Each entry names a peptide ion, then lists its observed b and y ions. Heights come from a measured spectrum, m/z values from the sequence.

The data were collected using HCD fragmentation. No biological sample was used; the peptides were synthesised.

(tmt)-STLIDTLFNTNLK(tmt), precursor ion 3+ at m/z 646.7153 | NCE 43
317.202	11	b1
376.276	89	y1
418.250	28	b2
489.360	39	y2
531.334	81	b3
603.403	26	y3
644.418	37	b4
704.450	16	y4
759.445	100	b5
818.493	14	y5
860.493	48	b6
965.562	6	y6
973.577	11	b7

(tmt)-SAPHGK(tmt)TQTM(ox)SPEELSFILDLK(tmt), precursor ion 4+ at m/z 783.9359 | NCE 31
376.276	60	y1
489.360	53	y2
604.387	93	y3
609.654	13	b13^3+
652.668	60	b14^3+
690.363	53	b15^3+
717.471	100	y4
719.373	60	b16^3+
757.414	13	b10^2+
768.396	27	b17^3+
800.930	13	b11^2+
806.091	20	b18^3+
830.555	33	y5
882.128	13	b20^3+
977.623	13	y6
1035.041	13	b15^2+
1064.655	13	y7
1078.557	20	b16^2+
1152.091	20	b17^2+
1208.633	7	b18^2+

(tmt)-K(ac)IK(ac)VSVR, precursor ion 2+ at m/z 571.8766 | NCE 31
175.119	100	y1
274.187	5	y2
361.219	10	y3
391.771	8	b4^2+
400.276	42	b1
435.287	13	b5^2+
460.288	8	y4
513.360	18	b2
630.393	17	y5
683.465	30	b3
743.477	35	y6
782.534	32	b4
869.566	27	b5
968.634	20	b6

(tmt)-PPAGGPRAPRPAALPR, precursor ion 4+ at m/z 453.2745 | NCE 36
175.119	56	y1
272.172	25	y2
312.695	19	y6^2+
327.223	31	b1
385.256	9	y3
396.238	44	b10^3+
401.247	3	y11^3+
431.758	19	b7^2+
439.272	28	y8^2+
452.268	3	b12^3+
456.293	38	y4
474.791	28	y9^2+
475.947	22	b13^3+
495.292	41	y15^3+
513.642	34	b14^3+
515.803	6	b9^2+
527.330	22	y5
545.993	12	b15^3+
552.334	100	b4
593.854	12	b10^2+
609.356	22	b5
624.383	75	y6
658.389	6	y13^2+
677.899	3	b12^2+
693.907	6	y14^2+
713.417	9	b13^2+
742.434	53	y15^2+

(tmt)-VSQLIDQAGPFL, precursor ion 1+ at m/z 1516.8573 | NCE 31
329.239	17	b1
376.223	4	y3
416.271	10	b2
433.245	3	y4
504.282	2	y5
544.329	34	b3
657.413	61	b4
770.497	47	b5
885.524	100	b6
1013.583	58	b7
1084.620	49	b8
1141.641	32	b9
1238.694	2	b10
1385.763	7	b11

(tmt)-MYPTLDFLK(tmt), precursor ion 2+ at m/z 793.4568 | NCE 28
361.211	100	b1
376.276	59	y1
489.360	17	y2
524.274	96	b2
531.823	2	y7^2+
613.355	4	y8^2+
621.327	2	b3
636.428	59	y3
722.374	4	b4
751.455	15	y4
835.459	3	b5
864.539	3	y5
950.485	12	b6
965.587	2	y6
1062.640	23	y7
1225.703	5	y8

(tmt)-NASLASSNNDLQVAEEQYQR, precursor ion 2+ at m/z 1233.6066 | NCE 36
175.119	37	y1
303.178	11	y2
344.213	96	b1
415.250	63	b2
502.282	100	b3
594.299	44	y4
615.366	77	b4
686.403	89	b5
723.342	40	y5
773.435	43	b6
923.422	38	y7
1022.490	47	y8
1150.549	21	y9
1203.580	63	b10
1263.633	80	y10
1444.723	19	b12
1693.778	36	y14
1780.810	31	y15
1851.847	17	y16
1964.931	13	y17

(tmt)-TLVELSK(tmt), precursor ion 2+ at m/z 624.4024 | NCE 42
331.218	100	b1
376.276	38	y1
444.302	75	b2
463.308	44	y2
543.370	36	b3
576.392	26	y3
672.413	43	b4
705.434	22	y4
785.497	10	b5
804.503	13	y5
872.529	4	b6
917.587	8	y6